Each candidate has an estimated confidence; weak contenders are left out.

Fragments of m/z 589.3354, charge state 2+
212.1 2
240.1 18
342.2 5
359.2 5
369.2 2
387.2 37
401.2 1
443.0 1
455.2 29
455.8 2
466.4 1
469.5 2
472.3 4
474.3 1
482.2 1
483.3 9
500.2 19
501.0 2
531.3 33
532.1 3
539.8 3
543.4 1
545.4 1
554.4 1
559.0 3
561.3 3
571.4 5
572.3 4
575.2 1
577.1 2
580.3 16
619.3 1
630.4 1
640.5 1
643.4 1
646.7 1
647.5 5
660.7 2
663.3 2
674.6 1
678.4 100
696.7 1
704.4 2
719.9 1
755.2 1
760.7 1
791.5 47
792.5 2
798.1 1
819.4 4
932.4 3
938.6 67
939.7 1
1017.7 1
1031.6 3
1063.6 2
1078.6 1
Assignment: unassigned

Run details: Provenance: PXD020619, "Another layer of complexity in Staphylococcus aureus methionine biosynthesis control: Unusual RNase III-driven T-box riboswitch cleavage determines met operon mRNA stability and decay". Organism: Staphylococcus aureus subsp. aureus str. Newman. Enzyme: trypsin. The experiment used CID for fragmentation. Fragment masses are of low resolution, good to about 0.5 m/z.